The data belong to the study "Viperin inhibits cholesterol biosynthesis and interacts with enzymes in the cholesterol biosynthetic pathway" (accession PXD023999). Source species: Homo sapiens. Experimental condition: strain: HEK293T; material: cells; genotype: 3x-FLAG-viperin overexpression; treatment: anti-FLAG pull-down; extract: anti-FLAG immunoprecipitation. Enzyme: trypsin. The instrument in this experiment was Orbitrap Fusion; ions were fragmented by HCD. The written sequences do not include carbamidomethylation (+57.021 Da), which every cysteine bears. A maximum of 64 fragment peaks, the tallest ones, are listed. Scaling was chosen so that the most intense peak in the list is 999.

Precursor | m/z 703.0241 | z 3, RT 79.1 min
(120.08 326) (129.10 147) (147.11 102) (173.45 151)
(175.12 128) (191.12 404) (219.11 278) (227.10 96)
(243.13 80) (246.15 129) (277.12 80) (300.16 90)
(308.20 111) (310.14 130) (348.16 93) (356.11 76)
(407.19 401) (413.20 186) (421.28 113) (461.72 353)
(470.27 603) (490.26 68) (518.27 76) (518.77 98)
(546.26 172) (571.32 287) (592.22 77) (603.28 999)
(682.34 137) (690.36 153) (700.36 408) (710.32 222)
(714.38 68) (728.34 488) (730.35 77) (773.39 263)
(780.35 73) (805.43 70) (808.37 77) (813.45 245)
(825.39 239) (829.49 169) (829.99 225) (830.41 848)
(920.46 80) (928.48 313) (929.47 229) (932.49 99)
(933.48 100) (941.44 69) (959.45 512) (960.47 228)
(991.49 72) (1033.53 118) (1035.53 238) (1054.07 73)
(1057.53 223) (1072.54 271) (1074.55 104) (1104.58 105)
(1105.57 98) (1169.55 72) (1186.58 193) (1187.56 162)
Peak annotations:
mz,ion
175.12,y(1)
246.15,y(2)
546.26,y(5)
603.28,y(6)
773.39,y(8)
830.41,y(9)
959.45,y(10)
1072.54,y(11)
690.36,y(14)^2
728.34,b(7)
825.39,b(8)
413.20,b(8)^2
461.72,b(9)^2
1035.53,b(10)
518.27,b(10)^2
407.19,y(9)-17^2
941.44,y(10)-18
710.32,b(7)-18
243.13,internal-LE
300.16,internal-LEG
308.20,internal-PPI
310.14,internal-PPD
421.28,internal-PPIL
518.77,b(10)^2 iso1
Possible identities:
- PSHPPPDPPILEGAVGGNEAR: 0.99
Formula: C92H143N27O30
Theoretical neutral mass: 2106.0494 Da
Error: +0.5 ppm
Explained intensity: 49%
Bond coverage: 11 of 20
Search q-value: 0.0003
Protein's organism: Homo sapiens
Precursor neutral mass: 2106.050 Da